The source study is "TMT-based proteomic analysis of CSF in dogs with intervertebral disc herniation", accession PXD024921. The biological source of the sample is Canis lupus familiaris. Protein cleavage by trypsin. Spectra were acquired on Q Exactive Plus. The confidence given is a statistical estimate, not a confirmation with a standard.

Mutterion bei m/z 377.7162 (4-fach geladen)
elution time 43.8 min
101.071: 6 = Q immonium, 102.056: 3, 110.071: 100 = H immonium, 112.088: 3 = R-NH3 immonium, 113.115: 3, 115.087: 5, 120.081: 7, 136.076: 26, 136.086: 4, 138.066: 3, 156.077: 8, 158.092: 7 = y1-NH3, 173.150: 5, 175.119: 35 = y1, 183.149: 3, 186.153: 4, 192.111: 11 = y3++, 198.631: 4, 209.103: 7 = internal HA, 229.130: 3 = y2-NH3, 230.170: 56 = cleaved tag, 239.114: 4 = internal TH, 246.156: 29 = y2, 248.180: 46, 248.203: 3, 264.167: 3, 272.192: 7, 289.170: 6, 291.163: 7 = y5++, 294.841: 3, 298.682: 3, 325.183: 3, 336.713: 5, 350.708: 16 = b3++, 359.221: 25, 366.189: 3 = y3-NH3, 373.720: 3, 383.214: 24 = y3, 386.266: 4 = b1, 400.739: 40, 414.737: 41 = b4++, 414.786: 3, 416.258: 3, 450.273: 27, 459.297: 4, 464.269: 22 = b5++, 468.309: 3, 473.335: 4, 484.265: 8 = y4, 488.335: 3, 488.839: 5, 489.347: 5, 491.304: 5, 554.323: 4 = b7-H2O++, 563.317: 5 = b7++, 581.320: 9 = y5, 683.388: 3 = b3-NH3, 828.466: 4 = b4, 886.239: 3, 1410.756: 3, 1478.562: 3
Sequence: (tmt)-RWQQVPTHAR
Est. probability: 99%
Calculated mass: 1506.8371 Da
Bonds covered: 8 of 9
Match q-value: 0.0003